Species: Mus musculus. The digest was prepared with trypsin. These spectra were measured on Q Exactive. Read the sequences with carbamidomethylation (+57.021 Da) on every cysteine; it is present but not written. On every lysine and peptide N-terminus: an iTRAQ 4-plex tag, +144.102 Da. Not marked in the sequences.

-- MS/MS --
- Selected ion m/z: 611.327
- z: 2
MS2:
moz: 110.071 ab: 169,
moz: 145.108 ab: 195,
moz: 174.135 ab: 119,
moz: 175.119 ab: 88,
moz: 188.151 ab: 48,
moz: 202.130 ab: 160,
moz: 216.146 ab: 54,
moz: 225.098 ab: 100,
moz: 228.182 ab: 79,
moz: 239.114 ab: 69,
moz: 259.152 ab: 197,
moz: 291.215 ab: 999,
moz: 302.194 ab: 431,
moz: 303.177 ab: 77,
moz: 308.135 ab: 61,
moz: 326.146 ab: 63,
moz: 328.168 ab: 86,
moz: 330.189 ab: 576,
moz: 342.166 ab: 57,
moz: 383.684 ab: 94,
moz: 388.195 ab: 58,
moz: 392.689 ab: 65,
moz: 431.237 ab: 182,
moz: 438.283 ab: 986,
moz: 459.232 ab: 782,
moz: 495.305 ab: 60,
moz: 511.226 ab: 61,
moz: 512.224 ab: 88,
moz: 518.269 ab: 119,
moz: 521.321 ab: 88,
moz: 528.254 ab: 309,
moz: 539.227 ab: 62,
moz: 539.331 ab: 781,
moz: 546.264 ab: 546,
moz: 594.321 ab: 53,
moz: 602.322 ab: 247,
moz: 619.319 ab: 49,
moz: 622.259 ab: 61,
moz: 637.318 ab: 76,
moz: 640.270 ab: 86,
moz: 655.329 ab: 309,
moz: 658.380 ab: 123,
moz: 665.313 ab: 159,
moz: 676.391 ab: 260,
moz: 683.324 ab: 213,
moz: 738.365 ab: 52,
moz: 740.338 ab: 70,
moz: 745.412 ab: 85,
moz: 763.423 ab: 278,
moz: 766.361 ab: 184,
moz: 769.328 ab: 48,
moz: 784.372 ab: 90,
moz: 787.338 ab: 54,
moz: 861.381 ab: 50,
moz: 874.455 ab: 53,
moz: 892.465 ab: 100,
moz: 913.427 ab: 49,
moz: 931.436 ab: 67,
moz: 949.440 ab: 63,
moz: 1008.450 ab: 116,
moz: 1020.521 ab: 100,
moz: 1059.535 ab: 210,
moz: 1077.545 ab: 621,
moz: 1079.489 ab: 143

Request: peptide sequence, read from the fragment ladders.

Neutral mass 1220.639 Da (precursor m/z 611.327, 2+).

y series, reading in from the C-terminus, initial value water plus a proton (19.018):
y1 291.215: +272.197 = K(+144.10)
y2 438.283: +147.068 = F
y3 539.331: +101.048 = T
y4 676.391: +137.060 = H
y5 763.423: +87.032 = S
y6 892.465: +129.042 = E
y ion 1020.521: +128.056 = maybe Q, or A + G; order not shown
From the last y ion to the whole peptide (MH+): 201.13 = G with the terminal +144.10

The b series is read from the N-terminus and starts from a proton (1.007):
b1 202.130: +201.123 = G with the terminal +144.10
b2 259.152: +57.022 = G
b3 330.189: +71.037 = A
b4 459.232: +129.043 = E
b5 546.264: +87.032 = S
b6 683.324: +137.060 = H
b7 784.372: +101.048 = T
b8 931.436: +147.064 = F
Last b ion to MH+ minus water: 272.20 = K(+144.10)

It matches GGAESHTFK, which is 1220.639 Da by calculation.

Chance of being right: 0.99
Fragment matches: 291.215 -> y1, 438.283 -> y2, 539.331 -> y3, 676.391 -> y4, 763.423 -> y5, 892.465 -> y6, 1020.521 -> y8, 202.130 -> b1, 259.152 -> b2, 330.189 -> b3, 459.232 -> b4, 546.264 -> b5, 683.324 -> b6, 342.166 -> b6^2, 784.372 -> b7, 392.689 -> b7^2, 931.436 -> b8, 521.321 -> y3-18, 658.380 -> y4-18, 745.412 -> y5-18, 874.455 -> y6-18, 528.254 -> b5-18, 665.313 -> b6-18, 766.361 -> b7-18, 383.684 -> b7-18^2, 913.427 -> b8-18, 174.135 -> a1, 302.194 -> a3, 431.237 -> a4, 518.269 -> a5, 655.329 -> a6, 602.322 -> parent-18^2, 225.098 -> internal SH, 239.114 -> internal HT, 308.135 -> internal SHT-18, 326.146 -> internal SHT, 110.071 -> immonium H, 145.108 -> cleaved tag